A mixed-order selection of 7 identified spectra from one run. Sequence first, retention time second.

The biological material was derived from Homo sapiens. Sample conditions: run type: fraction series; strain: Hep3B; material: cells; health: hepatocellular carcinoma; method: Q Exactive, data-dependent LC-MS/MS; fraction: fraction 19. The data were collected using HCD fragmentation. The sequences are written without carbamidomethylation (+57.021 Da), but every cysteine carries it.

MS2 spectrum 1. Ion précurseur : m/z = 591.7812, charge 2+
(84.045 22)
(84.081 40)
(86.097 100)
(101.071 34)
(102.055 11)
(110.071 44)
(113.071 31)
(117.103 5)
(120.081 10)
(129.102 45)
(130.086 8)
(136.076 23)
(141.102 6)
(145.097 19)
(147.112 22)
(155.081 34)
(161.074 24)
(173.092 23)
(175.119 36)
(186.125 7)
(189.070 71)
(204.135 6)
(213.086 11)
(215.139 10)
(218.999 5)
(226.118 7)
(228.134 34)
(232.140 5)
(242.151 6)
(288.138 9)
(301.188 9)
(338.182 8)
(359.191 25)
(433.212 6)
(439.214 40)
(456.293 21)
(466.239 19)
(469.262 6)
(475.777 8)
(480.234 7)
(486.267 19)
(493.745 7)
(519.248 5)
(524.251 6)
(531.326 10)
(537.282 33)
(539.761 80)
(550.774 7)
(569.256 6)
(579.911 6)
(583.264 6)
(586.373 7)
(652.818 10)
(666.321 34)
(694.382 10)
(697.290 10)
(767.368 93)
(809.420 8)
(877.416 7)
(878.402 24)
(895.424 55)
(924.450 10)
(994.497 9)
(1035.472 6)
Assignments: imm(E-H2O) = 84.05, imm(Q) = 101.07, imm(E) = 102.06, imm(Y) = 136.08, a2 = 161.07, y1 = 175.12, b2 = 189.07, b3 = 288.14, y2 = 338.18, y7-H2O++ = 439.21, y3 = 466.24, y4 = 537.28, precursor-NH3++ = 583.26, y5 = 666.32, y6 = 767.37, y7-H2O = 877.42, y7-NH3 = 878.40, y7 = 895.42, y8 = 994.50
ID: GMVQTEAQYR - very high
Recorded at 16.5 min

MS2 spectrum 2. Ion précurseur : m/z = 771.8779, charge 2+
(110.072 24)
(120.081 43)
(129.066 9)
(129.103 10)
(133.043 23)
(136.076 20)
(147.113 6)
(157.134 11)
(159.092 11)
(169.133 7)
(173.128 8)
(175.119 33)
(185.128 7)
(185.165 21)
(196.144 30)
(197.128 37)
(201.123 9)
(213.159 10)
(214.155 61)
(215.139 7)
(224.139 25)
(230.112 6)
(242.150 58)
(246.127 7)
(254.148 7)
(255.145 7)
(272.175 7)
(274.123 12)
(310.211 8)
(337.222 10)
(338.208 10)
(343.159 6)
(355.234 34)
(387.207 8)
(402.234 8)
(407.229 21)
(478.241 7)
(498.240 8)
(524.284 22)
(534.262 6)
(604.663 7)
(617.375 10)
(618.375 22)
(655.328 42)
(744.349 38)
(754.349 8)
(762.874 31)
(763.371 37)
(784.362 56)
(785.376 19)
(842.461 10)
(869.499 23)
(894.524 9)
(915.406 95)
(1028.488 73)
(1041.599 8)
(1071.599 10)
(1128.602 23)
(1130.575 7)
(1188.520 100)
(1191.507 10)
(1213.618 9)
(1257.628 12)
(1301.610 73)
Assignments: imm(F) = 120.08, imm(C(cam)) = 133.04, y1 = 175.12, a2 = 214.16, b2-H2O = 224.14, b2 = 242.15, int LC-CO = 246.13, int LC = 274.12, b3-H2O = 337.22, b3-NH3 = 338.21, b3 = 355.23, int LLC = 387.21, b4-NH3 = 498.24, y4 = 524.28, y5 = 655.33, precursor-H2O++ = 762.87, precursor-NH3++ = 763.37, y6 = 784.36, y7 = 915.41, y8 = 1028.49, y9 = 1188.52, y10 = 1301.61
ID: QLLCLMEMTFTR - very high
Recorded at 49.4 min

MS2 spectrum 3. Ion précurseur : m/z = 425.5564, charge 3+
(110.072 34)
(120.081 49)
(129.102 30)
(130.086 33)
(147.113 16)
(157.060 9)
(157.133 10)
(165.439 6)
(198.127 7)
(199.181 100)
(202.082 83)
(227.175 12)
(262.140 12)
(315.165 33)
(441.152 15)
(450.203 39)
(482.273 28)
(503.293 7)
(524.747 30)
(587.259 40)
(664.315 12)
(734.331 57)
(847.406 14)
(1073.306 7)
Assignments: imm(H) = 110.07, imm(F) = 120.08, y1-H2O = 129.10, y1-NH3 = 130.09, y1 = 147.11, a2 = 199.18, int SN = 202.08, b2 = 227.18, y2 = 262.14, int LSN = 315.17, int HGMD = 441.15, y4 = 450.20, y9++ = 524.75, y5 = 587.26, y6 = 734.33, y7 = 847.41
ID: LLSNLFHGMDK - very high
Recorded at 34.1 min

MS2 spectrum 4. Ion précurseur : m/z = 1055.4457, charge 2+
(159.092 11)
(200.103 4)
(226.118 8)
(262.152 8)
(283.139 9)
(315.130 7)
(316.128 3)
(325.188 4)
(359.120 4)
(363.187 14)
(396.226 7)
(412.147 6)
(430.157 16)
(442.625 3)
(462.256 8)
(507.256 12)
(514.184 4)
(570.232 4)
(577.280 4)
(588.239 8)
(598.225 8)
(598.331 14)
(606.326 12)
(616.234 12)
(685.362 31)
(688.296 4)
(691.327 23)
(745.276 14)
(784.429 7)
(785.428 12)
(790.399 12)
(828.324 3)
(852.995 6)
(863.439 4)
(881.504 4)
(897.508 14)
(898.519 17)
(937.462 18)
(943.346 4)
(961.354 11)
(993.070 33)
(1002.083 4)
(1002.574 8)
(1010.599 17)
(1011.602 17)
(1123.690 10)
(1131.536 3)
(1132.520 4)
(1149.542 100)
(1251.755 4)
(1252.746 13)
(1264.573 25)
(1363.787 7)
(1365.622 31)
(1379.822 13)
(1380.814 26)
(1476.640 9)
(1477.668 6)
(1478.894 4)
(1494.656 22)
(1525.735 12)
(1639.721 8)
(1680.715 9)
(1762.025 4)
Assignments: imm(W) = 159.09, b3 = 200.10, b4 = 315.13, int WE = 316.13, int GADD = 359.12, y3 = 363.19, b5-H2O = 412.15, b5 = 430.16, y4 = 462.26, y5 = 577.28, a6 = 588.24, b6-H2O = 598.23, b6 = 616.23, int PDFVND = 688.30, y6 = 691.33, b7 = 745.28, y7 = 790.40, b8-H2O = 828.32, y8 = 937.46, b9-H2O = 943.35, b9 = 961.35, y10-H2O = 1131.54, y10-NH3 = 1132.52, y10 = 1149.54, y11 = 1264.57, y12 = 1365.62, y13-H2O = 1476.64, y13 = 1494.66
ID: AGADDWETDPDFVNDVSEK - very high
Recorded at 35.2 min

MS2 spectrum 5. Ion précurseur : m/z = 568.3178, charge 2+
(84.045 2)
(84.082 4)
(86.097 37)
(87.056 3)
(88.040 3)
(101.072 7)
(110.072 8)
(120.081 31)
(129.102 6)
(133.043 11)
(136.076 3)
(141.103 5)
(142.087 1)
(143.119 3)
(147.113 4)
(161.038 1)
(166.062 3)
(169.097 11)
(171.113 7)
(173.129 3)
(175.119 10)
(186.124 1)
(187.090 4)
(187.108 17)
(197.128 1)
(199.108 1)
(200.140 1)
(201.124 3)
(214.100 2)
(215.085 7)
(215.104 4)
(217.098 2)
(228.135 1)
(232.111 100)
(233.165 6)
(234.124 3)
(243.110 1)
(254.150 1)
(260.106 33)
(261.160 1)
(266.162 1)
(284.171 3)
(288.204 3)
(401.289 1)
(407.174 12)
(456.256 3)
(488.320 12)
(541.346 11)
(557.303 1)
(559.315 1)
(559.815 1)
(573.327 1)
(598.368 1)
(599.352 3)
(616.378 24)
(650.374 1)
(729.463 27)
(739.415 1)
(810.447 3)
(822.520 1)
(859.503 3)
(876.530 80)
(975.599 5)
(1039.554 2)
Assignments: imm(Q-NH3) = 84.05, imm(L/I) = 86.10, imm(Q) = 101.07, imm(F) = 120.08, a1 = 133.04, int SL-CO = 173.13, y1 = 175.12, int SL = 201.12, a2 = 232.11, int FL-CO = 233.17, b2 = 260.11, int FL = 261.16, y2 = 288.20, y3 = 401.29, b3 = 407.17, y4 = 488.32, precursor-H2O++ = 559.32, precursor-H2O++ iso1 = 559.82, y5-H2O = 598.37, y5-NH3 = 599.35, y5 = 616.38, y6 = 729.46, y7-NH3 = 859.50, y7 = 876.53, y8 = 975.60
ID: CVFLQSLIR - very high
Recorded at 41.5 min

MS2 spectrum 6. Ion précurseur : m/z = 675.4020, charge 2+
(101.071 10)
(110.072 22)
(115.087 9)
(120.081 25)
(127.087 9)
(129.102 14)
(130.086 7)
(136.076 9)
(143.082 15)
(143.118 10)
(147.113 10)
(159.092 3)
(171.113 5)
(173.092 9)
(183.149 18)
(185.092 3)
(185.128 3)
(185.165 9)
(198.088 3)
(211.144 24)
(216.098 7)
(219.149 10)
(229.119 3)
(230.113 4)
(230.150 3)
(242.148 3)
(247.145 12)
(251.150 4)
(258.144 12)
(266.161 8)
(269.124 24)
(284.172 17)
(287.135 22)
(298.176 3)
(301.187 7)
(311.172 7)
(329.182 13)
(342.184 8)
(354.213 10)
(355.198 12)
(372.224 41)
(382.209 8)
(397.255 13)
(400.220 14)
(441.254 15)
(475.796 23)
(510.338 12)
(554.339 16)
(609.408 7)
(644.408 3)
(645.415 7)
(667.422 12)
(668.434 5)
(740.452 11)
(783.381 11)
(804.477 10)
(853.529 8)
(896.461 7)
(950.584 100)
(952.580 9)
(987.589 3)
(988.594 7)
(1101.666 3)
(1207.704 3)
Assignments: imm(H) = 110.07, a2 = 115.09, y1-H2O = 129.10, y1-NH3 = 130.09, b2 = 143.08, int GL-CO = 143.12, y1 = 147.11, int GL = 171.11, int LP-CO = 183.15, int ASG-H2O = 198.09, int LP = 211.14, int ASG = 216.10, b3 = 230.11, int IH = 251.15, int SGL = 258.14, y2-H2O = 266.16, b4-H2O = 269.12, y2 = 284.17, b4 = 287.14, int ASGL = 329.18, int PLM = 342.18, int SGLP = 355.20, a5 = 372.22, b5-H2O = 382.21, y3 = 397.26, b5 = 400.22, int PLMV = 441.25, y8++ = 475.80, y4 = 510.34, int PLMVI = 554.34, y5 = 609.41, int PLMVII = 667.42, y6 = 740.45, y7 = 853.53, y8 = 950.58
ID: AASGLPLMVIIHK - very high
Recorded at 39.4 min

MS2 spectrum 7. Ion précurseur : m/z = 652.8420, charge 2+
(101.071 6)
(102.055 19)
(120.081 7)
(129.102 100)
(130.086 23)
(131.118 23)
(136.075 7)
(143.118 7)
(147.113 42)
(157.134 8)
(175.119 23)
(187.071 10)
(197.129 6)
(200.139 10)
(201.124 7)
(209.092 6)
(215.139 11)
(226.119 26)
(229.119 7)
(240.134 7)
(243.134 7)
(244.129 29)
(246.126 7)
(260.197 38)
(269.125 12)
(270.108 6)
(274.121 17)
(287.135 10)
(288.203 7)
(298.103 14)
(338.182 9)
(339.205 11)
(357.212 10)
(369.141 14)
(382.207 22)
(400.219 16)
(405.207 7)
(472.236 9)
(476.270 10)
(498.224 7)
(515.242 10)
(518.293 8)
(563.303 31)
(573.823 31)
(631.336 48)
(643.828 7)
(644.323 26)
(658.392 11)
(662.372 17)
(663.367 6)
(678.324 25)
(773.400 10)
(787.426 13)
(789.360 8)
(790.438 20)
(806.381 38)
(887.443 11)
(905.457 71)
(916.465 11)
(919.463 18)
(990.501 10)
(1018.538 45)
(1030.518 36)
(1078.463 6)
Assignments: imm(Q) = 101.07, imm(E) = 102.06, y1-H2O = 129.10, y1-NH3 = 130.09, y1 = 147.11, int LD-CO = 201.12, int EI-CO = 215.14, int LD = 229.12, int EI = 243.13, y2 = 260.20, b2-H2O = 269.13, b2-NH3 = 270.11, b2 = 287.14, int KLD = 357.21, b3-H2O = 382.21, b3 = 400.22, y4 = 476.27, b4-NH3 = 498.22, b4 = 515.24, y5 = 563.30, y10++ = 573.82, precursor-H2O++ = 643.83, precursor-NH3++ = 644.32, y6 = 662.37, y7-NH3 = 773.40, y8-H2O = 887.44, y8 = 905.46, y9 = 1018.54
ID: [+43.0058]-DKLDQVSSEIK - high
Recorded at 25.6 min